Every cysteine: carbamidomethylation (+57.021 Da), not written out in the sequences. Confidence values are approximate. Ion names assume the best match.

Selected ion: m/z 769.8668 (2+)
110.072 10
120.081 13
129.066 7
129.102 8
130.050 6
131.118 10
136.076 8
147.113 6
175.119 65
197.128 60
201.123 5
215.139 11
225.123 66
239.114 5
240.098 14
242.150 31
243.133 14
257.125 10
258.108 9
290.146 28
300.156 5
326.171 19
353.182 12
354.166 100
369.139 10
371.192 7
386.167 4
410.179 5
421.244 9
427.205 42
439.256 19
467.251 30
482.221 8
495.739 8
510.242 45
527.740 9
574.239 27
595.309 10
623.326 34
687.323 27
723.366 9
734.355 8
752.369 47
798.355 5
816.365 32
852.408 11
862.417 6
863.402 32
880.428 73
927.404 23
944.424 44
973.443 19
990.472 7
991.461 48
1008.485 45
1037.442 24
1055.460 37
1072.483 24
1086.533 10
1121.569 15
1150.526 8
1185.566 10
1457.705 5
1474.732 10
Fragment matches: 175.119 (y1), 290.146 (y2), 427.205 (y3), 574.239 (y4), 687.323 (y5), 816.365 (y6), 944.424 (y7), 1072.483 (y8), 1185.566 (y9), 225.123 (b2), 354.166 (b3), 467.251 (b4), 595.309 (b5), 723.366 (b6), 852.408 (b7), 410.179 (y3-NH3), 510.242 (y4-CH4SO), 623.326 (y5-CH4SO), 752.369 (y6-CH4SO), 798.355 (y6-H2O), 880.428 (y7-CH4SO), 927.404 (y7-NH3), 1008.485 (y8-CH4SO), 1055.460 (y8-NH3), 527.740 (y8-H2O²⁺), 1121.569 (y9-CH4SO), 197.128 (a2), 326.171 (a3), 439.256 (a4), 215.139 (int(LE-CO)), 240.098 (int(QE-H2O)), 242.150 (int(LQ)), 243.133 (int(LE)), 257.125 (int(QQ)), 258.108 (int(QE)), 353.182 (int(ELQ-H2O)), 371.192 (int(ELQ)), 386.167 (int(QQE)), 110.072 (imm. H)
Proposed sequence: (pyro)-QLELQQEIM(ox)HDR
ID confidence: uncertain
Other contenders: (pyro)-QLEIQQEIM(ox)HDR - uncertain

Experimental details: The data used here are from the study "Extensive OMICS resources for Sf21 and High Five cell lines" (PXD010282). Species in the dataset: Spodoptera frugiperda and Trichoplusia ni. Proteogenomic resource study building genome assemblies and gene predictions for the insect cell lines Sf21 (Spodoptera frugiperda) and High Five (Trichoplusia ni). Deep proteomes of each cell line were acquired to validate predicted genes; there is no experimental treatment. Recorded for this sample: strain: Sf21; material: cells; extract: tryptic peptides, high pH reversed-phase prefractionated; method: MaxQuant Andromeda peak list, HCD FTMS. Digestion was done with trypsin. Fragments with a clear isotope pattern were recalculated as singly charged ions.